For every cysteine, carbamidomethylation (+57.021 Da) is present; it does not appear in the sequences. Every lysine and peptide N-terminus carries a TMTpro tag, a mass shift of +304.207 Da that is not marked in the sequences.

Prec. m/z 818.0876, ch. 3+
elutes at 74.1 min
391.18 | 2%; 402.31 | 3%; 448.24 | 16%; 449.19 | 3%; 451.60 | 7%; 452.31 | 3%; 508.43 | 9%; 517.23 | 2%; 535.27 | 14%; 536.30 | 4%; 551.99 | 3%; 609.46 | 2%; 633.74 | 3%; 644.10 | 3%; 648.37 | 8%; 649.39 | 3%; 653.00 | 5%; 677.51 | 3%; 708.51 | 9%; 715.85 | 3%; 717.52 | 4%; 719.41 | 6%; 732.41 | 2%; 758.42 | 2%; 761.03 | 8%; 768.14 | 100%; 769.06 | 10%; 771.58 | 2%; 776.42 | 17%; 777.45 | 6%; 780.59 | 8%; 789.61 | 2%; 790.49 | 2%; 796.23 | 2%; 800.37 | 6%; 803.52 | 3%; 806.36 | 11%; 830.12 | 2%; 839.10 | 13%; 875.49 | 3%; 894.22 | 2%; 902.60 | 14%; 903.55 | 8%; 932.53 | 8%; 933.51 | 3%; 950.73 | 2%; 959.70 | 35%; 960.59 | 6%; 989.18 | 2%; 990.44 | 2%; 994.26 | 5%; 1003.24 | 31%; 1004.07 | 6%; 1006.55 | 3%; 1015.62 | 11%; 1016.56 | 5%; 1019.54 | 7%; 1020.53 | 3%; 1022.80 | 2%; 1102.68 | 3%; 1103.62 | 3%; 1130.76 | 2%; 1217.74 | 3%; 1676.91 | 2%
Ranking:
* DLAQAVLSDSESGVQLSGSER [0.99]
Modifications: only the fixed ones
Chemical formula: C95[13C]7H171N27[15N]2O40
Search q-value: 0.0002
Protein's organism: Homo sapiens
Neutral mass: 2451.241 Da
Residues whose order the peaks leave open: D1-Q4, S19-R21
Explained peaks: 391.18 [y3]; 448.24 [y4]; 449.19 [y4 iso1]; 508.43 [b7 2+]; 517.23 [y5-H2O]; 535.27 [y5]; 536.30 [y5 iso1]; 648.37 [y6]; 649.39 [y6 iso1]; 653.00 [b10 2+]; 708.51 [b11-H2O 2+]; 717.52 [b11 2+]; 719.41 [y14 2+]; 732.41 [b4]; 761.03 [b12 2+]; 776.42 [y7]; 777.45 [y7 iso1]; 780.59 [b13-H2O 2+]; 789.61 [b13 2+]; 803.52 [b5]; 839.10 [b14 2+]; 875.49 [y8]; 902.60 [b6]; 903.55 [b6 iso1]; 932.53 [y9]; 933.51 [y9 iso1]; 950.73 [b16-H2O 2+]; 959.70 [b16 2+]; 1003.24 [b17 2+]; 1015.62 [b7]; 1016.56 [b7 iso1]; 1019.54 [y10]; 1020.53 [y10 iso1]; 1102.68 [b8]; 1217.74 [b9]; 1676.91 [b14]

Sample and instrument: This one is from Homo sapiens. The study tested whether extending the post-mortem interval from 12 to 18 hours changes transcript and protein abundance in human donor retinas. Paired eyes from 7 donors were used: the right eye retina was preserved at 12 hours and the left eye at 18 hours. Proteins were measured by TMTpro 16-plex quantitative proteomics, with all samples in one multiplex split into high-pH fractions. Sample details: material: retina (macular punch inferior to fovea); mixed in multiplex: post-mortem interval 12 h and 18 h, 7 donors; fraction: high pH fraction 21% acetonitrile. The protein sample was treated with trypsin for digestion. Instrument used: Orbitrap Eclipse. Fragmentation used: CID. Low-resolution MS/MS; allow 0.5 m/z on fragment masses.